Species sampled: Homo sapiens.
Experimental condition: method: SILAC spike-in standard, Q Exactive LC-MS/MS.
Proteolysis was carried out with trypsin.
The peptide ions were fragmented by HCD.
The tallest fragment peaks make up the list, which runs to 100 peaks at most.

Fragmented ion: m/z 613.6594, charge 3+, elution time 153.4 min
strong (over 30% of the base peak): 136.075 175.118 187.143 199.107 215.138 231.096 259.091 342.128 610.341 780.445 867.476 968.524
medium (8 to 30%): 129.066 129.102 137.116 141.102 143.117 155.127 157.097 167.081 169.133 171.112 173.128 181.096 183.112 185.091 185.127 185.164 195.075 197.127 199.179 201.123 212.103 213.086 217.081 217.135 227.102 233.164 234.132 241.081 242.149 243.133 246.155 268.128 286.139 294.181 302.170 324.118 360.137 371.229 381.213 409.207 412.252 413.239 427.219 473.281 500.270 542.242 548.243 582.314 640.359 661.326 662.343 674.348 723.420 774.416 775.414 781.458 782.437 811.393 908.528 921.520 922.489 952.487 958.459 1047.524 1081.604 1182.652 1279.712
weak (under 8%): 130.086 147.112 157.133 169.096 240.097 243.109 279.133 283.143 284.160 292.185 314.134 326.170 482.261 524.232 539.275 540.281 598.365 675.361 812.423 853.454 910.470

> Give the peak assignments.
968.524: y(9), 867.476: y(8), 342.128: b(3)-H2O, 231.096: a(2), 610.341: y(5), 780.445: y(7), 175.118: y(1), 259.091: b(2), 1081.604: y(10), 241.081: b(2)-H2O, 473.281: y(4), 286.139: SPT internal, 268.128: SPT-H2O internal, 1182.652: y(11), 246.155: y(2), 360.137: b(3), 542.242: b(5)-H2O, 302.170: TLS internal, 1279.712: y(12), 500.270: PTITS internal, 640.359: y(12)²⁺, 413.239: PTIT internal, 723.420: y(6), 675.361: y(13)-NH3²⁺, 284.160: TLS-H2O internal

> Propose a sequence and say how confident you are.
EQ(deam)TLSPTITSGLHNIAR 99%

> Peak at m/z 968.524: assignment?
The identity of the m/z 968.524 peak is y(9): the last 9 residues (TSGLHNIAR), charge 1+.

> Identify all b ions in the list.
b2 and b3.